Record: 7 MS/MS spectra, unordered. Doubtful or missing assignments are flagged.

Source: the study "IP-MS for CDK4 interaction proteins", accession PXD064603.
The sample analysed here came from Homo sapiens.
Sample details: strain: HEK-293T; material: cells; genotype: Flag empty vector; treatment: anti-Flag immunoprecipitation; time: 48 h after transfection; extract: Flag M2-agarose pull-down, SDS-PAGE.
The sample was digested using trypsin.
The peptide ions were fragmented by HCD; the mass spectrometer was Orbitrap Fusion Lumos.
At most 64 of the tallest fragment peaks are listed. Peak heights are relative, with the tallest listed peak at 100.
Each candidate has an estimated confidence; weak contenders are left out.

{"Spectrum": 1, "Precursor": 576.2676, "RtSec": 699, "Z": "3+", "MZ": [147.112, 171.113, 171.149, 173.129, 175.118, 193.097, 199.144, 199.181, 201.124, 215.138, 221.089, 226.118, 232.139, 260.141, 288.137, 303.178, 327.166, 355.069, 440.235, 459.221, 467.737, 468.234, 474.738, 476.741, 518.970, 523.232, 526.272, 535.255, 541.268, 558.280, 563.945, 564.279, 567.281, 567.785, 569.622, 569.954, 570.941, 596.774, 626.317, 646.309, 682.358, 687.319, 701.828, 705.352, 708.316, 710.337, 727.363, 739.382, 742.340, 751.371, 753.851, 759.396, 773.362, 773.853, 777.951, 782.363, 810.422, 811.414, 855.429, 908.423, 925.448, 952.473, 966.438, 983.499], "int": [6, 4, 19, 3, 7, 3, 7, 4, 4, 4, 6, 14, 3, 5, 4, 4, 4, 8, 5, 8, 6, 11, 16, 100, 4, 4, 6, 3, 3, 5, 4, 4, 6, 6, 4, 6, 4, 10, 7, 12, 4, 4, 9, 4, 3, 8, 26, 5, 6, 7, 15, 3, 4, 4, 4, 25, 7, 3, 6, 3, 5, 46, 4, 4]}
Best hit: YGSQVEDQRE(me)C(cam)VSR
Estimated probability: 40%
Other possibilities: YGSQVEDQR(me)EC(cam)VSR (prob. 35%); YGSQVED(me)QREC(cam)VSR (prob. 5%); YGSQVE(me)DQREC(cam)VSR (prob. 5%)
These differ only in where the modification sits.
Fragment assignments for the leading candidate: y1 = 175.118 | a2 = 193.097 | b2 = 221.089 | y7++ = 474.738 | b9-H2O++ = 523.232 | b5 = 535.255 | y9++ = 596.774 | y10++ = 646.309 | y11-NH3++ = 701.828 | y11++ = 710.337 | y12++ = 753.851 | y13-H2O++ = 773.362 | y13-NH3++ = 773.853 | y13++ = 782.363

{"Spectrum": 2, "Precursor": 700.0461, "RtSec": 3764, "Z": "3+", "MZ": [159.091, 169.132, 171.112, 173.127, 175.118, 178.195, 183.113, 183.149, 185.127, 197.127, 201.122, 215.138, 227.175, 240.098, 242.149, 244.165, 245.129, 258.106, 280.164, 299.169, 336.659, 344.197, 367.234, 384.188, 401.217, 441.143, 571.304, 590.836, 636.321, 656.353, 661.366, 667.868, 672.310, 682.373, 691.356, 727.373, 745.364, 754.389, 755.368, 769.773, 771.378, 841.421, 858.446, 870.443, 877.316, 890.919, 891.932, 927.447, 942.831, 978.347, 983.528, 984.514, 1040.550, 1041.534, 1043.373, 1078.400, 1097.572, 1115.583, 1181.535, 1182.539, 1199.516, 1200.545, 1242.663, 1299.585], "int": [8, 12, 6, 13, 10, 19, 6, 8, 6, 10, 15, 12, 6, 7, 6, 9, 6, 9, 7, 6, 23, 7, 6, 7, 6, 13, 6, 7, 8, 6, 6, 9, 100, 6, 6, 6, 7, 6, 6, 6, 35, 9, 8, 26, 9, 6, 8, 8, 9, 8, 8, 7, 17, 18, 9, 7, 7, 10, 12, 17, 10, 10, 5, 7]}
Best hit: SSTLDIGALSLGLVVPC(pam)PER
Estimated probability: 40%
Fragment assignments: y1 = 175.118 | internal IGA = 242.149 | b3-H2O = 258.106 | y5++ = 336.659 | y3-NH3 = 384.188 | y3 = 401.217 | y5 = 672.310 | b8 = 745.364 | y6 = 771.378 | b9 = 858.446 | y7 = 870.443 | y8 = 983.528 | y9 = 1040.550 | b12-H2O = 1097.572 | b12 = 1115.583

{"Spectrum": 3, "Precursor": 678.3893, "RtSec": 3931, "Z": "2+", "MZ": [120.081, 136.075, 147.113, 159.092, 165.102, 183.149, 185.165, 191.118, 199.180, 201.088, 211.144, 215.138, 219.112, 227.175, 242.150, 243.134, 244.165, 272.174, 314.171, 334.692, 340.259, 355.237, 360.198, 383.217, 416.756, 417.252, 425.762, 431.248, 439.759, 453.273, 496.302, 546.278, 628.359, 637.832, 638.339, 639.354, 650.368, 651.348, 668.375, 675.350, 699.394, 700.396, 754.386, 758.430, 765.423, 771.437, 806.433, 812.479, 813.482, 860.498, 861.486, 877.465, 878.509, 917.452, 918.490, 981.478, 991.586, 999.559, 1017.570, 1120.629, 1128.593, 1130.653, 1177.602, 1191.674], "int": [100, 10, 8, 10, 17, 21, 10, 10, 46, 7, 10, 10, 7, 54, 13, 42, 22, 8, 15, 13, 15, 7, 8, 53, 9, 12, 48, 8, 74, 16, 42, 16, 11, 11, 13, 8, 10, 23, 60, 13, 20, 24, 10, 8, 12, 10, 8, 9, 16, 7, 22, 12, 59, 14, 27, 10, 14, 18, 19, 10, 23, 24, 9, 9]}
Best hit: LLEWIAGWLPR as its M+2 isotope
Estimated probability: 60%
Fragment assignments: immonium W = 159.092 | a2 = 199.180 | b2 = 227.175 | y2 = 272.174 | y5 = 628.359 | y6 = 699.394 | y6 isotope = 700.396 | b7-H2O = 765.423 | y7 = 812.479 | y7 isotope = 813.482

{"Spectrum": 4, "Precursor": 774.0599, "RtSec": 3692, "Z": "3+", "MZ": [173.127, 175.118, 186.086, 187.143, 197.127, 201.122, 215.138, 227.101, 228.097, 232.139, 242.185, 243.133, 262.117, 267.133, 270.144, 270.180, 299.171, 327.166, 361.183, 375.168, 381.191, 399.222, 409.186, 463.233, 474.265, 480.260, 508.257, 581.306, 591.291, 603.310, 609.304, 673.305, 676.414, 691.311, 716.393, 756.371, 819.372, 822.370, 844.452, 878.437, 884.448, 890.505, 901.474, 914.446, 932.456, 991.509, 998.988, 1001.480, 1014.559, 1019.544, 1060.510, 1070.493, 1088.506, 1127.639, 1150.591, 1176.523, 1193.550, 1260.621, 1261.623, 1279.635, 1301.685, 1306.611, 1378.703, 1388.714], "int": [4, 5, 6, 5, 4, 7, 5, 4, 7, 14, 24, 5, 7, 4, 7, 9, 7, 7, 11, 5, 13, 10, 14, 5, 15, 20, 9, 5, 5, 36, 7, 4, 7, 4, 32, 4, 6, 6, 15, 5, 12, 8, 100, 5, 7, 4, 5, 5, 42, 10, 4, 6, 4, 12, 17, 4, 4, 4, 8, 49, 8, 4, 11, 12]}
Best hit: GSTVNTMQISC(pam)LLGQIELEGR
Estimated probability: 90%
Fragment assignments: internal TV-CO = 173.127 | y1 = 175.118 | internal GQ = 186.086 | internal TV = 201.122 | internal IE-CO = 215.138 | b3-H2O = 228.097 | y2 = 232.139 | internal IE = 243.133 | internal LGQ = 299.171 | b4-H2O = 327.166 | y3 = 361.183 | internal ISC(pam) = 375.168 | y4 = 474.265 | y5 = 603.310 | b7-H2O = 673.305 | b7 = 691.311 | y6 = 716.393 | b8 = 819.372 | y7 = 844.452 | y8-NH3 = 884.448 | y8 = 901.474 | b9-H2O = 914.446 | b9 = 932.456 | b10-H2O = 1001.480 | y9 = 1014.559 | y10 = 1127.639 | y11 = 1301.685 | b12 = 1306.611 | y12 = 1388.714

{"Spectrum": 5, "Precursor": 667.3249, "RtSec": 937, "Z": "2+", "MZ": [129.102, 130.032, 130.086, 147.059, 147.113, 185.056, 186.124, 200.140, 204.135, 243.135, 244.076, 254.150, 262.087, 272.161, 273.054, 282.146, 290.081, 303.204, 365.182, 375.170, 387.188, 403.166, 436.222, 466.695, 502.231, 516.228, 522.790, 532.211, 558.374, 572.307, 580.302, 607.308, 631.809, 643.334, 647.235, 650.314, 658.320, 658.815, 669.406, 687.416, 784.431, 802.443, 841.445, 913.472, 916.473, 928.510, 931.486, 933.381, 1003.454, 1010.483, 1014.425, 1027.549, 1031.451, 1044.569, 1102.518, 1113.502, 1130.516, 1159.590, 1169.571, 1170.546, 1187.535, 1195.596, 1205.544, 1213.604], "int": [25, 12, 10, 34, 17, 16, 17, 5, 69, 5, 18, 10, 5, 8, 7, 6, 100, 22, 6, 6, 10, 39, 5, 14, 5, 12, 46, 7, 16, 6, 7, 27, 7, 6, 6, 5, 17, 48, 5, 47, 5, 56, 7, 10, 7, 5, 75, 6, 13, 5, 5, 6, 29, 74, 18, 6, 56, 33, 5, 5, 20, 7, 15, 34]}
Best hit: C(pam)DLEDERVVGK
Estimated probability: 90%
Fragment assignments: y1-H2O = 129.102 | y1-NH3 = 130.086 | a1 = 147.059 | y1 = 147.113 | y2-H2O = 186.124 | y2 = 204.135 | internal LE = 243.135 | a2 = 262.087 | b2 = 290.081 | y3 = 303.204 | a3 = 375.170 | b3 = 403.166 | b7++ = 466.695 | b8++ = 516.228 | y9++ = 522.790 | b4 = 532.211 | y5 = 558.374 | y10++ = 580.302 | b5 = 647.235 | precursor-H2O++ = 658.320 | precursor-NH3++ = 658.815 | y6-H2O = 669.406 | y6 = 687.416 | y7-H2O = 784.431 | y7 = 802.443 | y8-H2O = 913.472 | y8 = 931.486 | a8 = 1003.454 | b8-NH3 = 1014.425 | y9-NH3 = 1027.549 | b8 = 1031.451 | y9 = 1044.569 | a9 = 1102.518 | b9 = 1130.516 | y10 = 1159.590 | b10 = 1187.535

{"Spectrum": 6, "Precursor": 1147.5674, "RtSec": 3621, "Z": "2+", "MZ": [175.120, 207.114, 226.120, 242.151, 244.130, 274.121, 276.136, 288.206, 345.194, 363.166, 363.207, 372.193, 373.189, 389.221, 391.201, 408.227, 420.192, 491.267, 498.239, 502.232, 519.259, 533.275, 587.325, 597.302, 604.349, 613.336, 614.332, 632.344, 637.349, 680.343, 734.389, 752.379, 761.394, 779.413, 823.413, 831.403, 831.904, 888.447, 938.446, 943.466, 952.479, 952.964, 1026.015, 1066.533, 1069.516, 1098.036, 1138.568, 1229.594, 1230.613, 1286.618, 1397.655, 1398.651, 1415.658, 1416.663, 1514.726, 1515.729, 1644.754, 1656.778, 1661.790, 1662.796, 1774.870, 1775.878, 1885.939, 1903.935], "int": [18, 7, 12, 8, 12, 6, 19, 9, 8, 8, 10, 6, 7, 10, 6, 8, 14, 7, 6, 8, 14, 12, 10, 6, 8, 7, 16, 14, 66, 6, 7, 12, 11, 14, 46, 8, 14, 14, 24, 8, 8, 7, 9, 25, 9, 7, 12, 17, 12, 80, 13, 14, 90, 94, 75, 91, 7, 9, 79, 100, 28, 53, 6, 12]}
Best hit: VGSFQLFVEGYKDADYWLR as its M+1 isotope
Estimated probability: 99%
Fragment assignments: y1 = 175.120 | b3-H2O = 226.120 | internal QL = 242.151 | b3 = 244.130 | internal FQ = 276.136 | y2 = 288.206 | internal SFQ = 363.166 | b4-H2O = 373.189 | internal FQL = 389.221 | b4 = 391.201 | internal GSFQ = 420.192 | a5 = 491.267 | b5-NH3 = 502.232 | b5 = 519.259 | a6 = 604.349 | b6-H2O = 614.332 | b6 = 632.344 | y4 = 637.349 | y5 = 752.379 | b7-H2O = 761.394 | b7 = 779.413 | y6 = 823.413 | y13++ = 831.403 | y13++ isotope = 831.904 | y7 = 938.446 | y15-NH3++ = 943.466 | y8 = 1066.533 | precursor-NH3++ = 1138.568 | y9 = 1229.594 | y10 = 1286.618 | y11-H2O = 1397.655 | y11-NH3 = 1398.651 | y11 = 1415.658 | y11 isotope = 1416.663 | y12 = 1514.726 | y12 isotope = 1515.729 | y13-NH3 = 1644.754 | b15 = 1656.778 | y13 = 1661.790 | y13 isotope = 1662.796 | y14 = 1774.870 | y14 isotope = 1775.878 | y15-NH3 = 1885.939

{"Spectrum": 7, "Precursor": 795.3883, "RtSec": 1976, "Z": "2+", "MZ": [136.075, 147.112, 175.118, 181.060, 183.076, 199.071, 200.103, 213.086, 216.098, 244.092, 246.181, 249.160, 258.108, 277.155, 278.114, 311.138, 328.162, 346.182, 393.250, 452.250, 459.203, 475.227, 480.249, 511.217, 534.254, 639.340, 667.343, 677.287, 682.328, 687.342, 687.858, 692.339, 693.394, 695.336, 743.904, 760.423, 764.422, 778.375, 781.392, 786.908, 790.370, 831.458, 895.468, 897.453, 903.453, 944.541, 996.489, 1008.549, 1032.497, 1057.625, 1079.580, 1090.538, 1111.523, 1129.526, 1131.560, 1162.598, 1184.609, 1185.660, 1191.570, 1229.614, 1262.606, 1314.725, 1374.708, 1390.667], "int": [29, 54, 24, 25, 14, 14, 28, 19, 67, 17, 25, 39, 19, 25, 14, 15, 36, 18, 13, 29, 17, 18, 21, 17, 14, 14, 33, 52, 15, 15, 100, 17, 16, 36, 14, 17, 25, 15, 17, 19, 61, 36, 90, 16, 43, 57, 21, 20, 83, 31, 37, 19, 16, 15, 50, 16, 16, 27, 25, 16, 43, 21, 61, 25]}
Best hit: AQQMVEILSDE(cam)NR
Estimated probability: 60%
Fragment assignments: y1 = 175.118 | b2-NH3 = 183.076 | b2 = 200.103 | b3-NH3 = 311.138 | b3 = 328.162 | b4 = 459.203 | y3 = 475.227 | y5 = 677.287 | y6 = 790.370 | b8-H2O = 895.468 | y7 = 903.453 | y8 = 1032.497 | y9 = 1131.560 | y10 = 1262.606 | y11 = 1390.667